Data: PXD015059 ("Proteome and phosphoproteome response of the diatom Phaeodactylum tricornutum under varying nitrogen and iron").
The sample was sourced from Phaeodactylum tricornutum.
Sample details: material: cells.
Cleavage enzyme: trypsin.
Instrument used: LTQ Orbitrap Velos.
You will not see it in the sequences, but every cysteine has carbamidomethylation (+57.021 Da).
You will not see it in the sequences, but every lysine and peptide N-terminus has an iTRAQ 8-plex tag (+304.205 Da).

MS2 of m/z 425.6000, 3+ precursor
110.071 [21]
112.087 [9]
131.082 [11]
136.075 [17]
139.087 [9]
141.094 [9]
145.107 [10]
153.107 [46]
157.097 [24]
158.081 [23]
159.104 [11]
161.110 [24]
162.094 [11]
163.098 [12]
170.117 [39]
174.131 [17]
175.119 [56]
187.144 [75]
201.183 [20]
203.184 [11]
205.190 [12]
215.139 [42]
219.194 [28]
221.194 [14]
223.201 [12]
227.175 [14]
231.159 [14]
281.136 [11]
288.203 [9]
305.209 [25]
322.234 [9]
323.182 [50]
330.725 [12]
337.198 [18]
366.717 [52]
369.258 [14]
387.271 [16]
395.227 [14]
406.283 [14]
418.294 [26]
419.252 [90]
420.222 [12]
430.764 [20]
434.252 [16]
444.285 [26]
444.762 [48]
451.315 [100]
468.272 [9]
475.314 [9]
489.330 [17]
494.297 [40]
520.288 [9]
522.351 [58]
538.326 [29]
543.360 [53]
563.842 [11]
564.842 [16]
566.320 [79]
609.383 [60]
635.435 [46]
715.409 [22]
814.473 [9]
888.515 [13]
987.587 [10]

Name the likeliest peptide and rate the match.
RVGDGVVIR, 99%

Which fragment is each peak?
{"imm. R-NH3": 112.087, "y1": 175.119, "b1 2+": 231.159, "y2": 288.203, "b4 2+": 366.717, "y3-H2O": 369.258, "y3": 387.271, "b5 2+": 395.227, "b6 2+": 444.762, "b7 2+": 494.297, "y5": 543.360, "y7": 715.409, "y8": 814.473, "b6": 888.515, "b7": 987.587}

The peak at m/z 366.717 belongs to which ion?
The peak at m/z 366.717 is the ion b4 2+, which here means the first 4 residues (RVGD), charge 2+.

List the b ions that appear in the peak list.
b1, b4, b5, b6 and b7.

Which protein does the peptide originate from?
Alpha-mannosidase (PHATR_52108, B5Y3K7), residues 832 to 840.